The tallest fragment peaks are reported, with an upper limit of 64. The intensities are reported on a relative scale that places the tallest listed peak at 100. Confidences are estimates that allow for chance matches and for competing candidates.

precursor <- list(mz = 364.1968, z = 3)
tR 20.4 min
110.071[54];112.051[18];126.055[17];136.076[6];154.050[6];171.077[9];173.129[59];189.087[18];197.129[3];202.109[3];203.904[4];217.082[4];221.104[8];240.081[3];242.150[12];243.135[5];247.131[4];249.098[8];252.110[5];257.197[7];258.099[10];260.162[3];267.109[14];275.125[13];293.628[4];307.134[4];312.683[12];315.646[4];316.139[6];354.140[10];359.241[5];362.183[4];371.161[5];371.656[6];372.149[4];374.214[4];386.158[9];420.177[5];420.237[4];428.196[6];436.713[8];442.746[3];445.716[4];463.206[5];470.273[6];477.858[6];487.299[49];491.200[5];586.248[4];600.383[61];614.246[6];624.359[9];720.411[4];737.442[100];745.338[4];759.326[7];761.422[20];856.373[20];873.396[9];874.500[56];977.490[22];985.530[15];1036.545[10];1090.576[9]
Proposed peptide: SEHHLQRAI (99%)
Formula: C46H75N17O14; Theoretical neutral mass: 1089.5679 Da; Explained intensity: 55%; Backbone bonds with an ion: 5 of 8; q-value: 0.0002
Ions assigned:
- immonium H, 110.071
- a2+, 189.087
- b2+, 217.082
- internal LQ, 242.150
- internal HH-CO, 247.131
- internal EH-H2O, 249.098
- internal EH, 267.109
- internal HH, 275.125
- b3+, 354.140
- y3+, 359.241
- a4+, 463.206
- y4-NH3+, 470.273
- y4+, 487.299
- b4+, 491.200
- y5+, 600.383
- y6-NH3+, 720.411
- y6+, 737.442
- y7+, 874.500
- y8-H2O+, 985.530
- precursor+, 1090.576

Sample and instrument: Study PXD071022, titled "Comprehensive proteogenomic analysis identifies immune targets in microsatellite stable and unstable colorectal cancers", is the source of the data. Material from Homo sapiens was analysed. Sample preparation did not include digestion with a protease. Measured on Orbitrap Ascend.